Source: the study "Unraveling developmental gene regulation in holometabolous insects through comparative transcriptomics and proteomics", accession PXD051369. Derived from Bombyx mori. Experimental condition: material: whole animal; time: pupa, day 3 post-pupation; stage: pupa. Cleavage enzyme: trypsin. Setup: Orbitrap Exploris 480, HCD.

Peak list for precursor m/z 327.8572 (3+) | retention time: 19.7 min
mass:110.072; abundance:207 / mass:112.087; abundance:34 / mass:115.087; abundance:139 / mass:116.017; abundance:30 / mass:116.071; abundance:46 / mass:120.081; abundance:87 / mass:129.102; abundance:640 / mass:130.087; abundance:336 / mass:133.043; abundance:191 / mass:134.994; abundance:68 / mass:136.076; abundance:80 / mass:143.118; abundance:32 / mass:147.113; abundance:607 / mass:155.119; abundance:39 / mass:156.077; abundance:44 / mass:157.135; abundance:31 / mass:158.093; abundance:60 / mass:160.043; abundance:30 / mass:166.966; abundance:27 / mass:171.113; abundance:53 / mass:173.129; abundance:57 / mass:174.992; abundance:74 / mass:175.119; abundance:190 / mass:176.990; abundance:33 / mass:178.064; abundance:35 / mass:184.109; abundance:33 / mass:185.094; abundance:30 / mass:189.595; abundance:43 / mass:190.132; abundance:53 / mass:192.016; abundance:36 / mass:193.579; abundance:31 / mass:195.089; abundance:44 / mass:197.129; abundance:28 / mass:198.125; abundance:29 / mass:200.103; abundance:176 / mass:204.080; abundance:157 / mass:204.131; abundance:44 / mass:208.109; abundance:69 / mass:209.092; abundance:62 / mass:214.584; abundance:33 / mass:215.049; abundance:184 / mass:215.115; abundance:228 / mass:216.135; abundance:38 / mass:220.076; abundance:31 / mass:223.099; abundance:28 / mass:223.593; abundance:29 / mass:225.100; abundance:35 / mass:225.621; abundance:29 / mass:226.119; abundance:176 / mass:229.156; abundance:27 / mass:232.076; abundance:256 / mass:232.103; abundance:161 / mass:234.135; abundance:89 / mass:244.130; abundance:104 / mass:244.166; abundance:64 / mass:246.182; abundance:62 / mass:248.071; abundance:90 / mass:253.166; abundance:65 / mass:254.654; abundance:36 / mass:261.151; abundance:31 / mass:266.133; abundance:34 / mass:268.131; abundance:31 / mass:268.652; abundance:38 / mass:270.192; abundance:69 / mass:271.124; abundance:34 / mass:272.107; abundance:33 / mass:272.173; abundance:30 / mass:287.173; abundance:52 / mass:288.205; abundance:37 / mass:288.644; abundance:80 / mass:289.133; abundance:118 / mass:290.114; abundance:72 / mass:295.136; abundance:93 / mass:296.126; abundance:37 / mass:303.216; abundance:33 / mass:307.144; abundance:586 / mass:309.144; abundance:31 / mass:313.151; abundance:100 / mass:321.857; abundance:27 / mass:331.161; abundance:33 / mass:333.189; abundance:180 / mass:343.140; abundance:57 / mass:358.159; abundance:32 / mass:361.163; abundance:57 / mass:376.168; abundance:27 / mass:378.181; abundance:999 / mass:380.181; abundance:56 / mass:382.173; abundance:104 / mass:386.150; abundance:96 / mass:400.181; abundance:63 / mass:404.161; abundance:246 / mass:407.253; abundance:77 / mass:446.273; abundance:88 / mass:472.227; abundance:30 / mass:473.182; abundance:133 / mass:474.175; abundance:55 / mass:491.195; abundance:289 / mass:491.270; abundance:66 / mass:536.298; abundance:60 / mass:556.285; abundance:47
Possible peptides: {"LRHELGTR": "90%"}
Modified residues: none; Chemical formula: C41H72N16O12; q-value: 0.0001; Measured neutral mass: 980.550 Da; Order not shown by the fragments: L1-R2, G6-T7
Fragment matches: 110.072 (imm H), 175.119 (y1), 333.189 (y3), 446.273 (y4), 407.253 (b3), 270.192 (b2), 253.166 (b2-NH3), 158.093 (y1-NH3), 536.298 (b4), 204.131 (b3^2), 268.652 (b4^2), 112.087 (imm R-NH3), 321.857 (precursor-H2O^3)